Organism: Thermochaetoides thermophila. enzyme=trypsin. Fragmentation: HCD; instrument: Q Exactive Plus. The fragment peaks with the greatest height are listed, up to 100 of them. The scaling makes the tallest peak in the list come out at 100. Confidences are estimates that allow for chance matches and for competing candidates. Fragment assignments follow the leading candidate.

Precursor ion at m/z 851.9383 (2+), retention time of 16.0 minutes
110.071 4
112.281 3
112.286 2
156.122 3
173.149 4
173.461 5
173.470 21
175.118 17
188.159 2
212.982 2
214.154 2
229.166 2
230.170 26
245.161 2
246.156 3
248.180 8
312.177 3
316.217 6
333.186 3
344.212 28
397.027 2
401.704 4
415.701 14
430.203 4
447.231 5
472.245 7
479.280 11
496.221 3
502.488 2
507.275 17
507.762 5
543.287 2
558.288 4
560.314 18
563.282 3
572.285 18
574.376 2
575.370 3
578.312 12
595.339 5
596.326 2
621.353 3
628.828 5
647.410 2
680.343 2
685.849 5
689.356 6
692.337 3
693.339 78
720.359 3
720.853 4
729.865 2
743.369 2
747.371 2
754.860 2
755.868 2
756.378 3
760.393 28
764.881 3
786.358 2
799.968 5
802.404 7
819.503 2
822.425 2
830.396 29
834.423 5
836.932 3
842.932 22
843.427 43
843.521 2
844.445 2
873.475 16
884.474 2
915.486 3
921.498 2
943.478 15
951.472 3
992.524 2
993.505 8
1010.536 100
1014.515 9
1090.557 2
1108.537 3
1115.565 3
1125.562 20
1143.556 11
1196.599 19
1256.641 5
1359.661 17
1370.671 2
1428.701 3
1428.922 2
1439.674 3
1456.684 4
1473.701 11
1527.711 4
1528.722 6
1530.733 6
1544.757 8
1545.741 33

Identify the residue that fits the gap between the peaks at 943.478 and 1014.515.
The distance between the peaks is 71.037, which fits the residue mass of alanine (A), 71.037.

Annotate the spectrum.
- 175.118: y1 +R
- 246.156: y2 +A
- 333.186: y3 +S
- 447.231: y4 +N
- 560.314: y5 +L
- 689.356: y6 +E
- 760.393: y7 +A
- 873.475: y8 +I
- 1010.536: y9 +H
- 1125.562: y10 +D
- 563.282: y10^2+
- 1196.599: y11 +A
- 1359.661: y12 +Y
- 344.212: b1 +[+229.1629]-N
- 507.275: b2 +Y
- 578.312: b3 +A
- 693.339: b4 +D
- 830.396: b5 +H
- 943.478: b6 +I
- 472.245: b6^2+
- 1014.515: b7 +A
- 507.762: b7^2+
- 1143.556: b8 +E
- 572.285: b8^2+
- 1256.641: b9 +L
- 628.828: b9^2+
- 685.849: b10^2+ +N
- 764.881: b12^2+ +SA
- 430.203: y4-NH3
- 543.287: y5-NH3
- 743.369: y7-NH3
- 992.524: y9-H2O
- 993.505: y9-NH3
- 1108.537: y10-NH3
- 720.359: b11-H2O^2+
- 720.853: b11-NH3^2+
- 755.868: b12-H2O^2+
- 316.217: a1
- 479.280: a2
- 802.404: a5
- 915.486: a6
- 1115.565: a8
- 842.932: precursor-H2O^2+
- 843.427: precursor-NH3^2+
- 110.071: H immonium
- 230.170: whole tag

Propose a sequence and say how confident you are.
[+229.1629]-NYADHIAELNSAR [0.99]

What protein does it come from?
Fumarylacetoacetase-like C-terminal domain-containing protein (CTHT_0056680, G0SCC0, Chaetomium thermophilum), residues 28 to 40.

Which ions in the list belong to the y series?
y1, y2, y3, y4, y5, y6, y7, y8, y9, y10, y11 and y12.

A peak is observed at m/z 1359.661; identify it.
That's y12 at m/z 1359.661, in other words the last 12 residues (YADHIAELNSAR), charge 1+.